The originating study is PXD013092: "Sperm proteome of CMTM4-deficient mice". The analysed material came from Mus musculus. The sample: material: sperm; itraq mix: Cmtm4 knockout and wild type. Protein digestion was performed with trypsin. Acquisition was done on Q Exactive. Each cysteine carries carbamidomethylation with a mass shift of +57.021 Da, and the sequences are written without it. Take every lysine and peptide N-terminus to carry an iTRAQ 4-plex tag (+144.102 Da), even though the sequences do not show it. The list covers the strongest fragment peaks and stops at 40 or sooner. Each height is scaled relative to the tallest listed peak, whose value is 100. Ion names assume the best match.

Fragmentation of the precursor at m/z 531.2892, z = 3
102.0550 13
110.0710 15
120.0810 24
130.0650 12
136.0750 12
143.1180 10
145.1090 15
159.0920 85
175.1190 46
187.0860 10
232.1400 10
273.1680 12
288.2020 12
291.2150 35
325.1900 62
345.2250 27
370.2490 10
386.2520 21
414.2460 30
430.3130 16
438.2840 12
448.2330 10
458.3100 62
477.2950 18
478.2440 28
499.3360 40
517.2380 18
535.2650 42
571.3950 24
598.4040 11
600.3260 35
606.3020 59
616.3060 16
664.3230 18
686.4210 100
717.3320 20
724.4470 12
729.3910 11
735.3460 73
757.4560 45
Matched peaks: intact tag (145.1090); Imm-W (159.0920); y1 (175.1190); b1 (273.1680); b2 (386.2520); y4-CH4SO (414.2460); y4 (478.2440); b3 (499.3360); b4 (598.4040); y5-CH4SO (600.3260); y5 (664.3230); b6-H2O (724.4470)
Top candidate: QLLVSGWWGM[Oxidation]VR (99%)
Chemical formula: C71[13C]3H114N19[15N]O17S | Theoretical neutral mass: 1590.8463 Da | Precursor mass error: -0.3 ppm | Explained intensity: 31% | Bond coverage: 7 of 11 | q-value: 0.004 | Taxon: Mus musculus | Residues the ladder does not order: S5-W7, G9-V11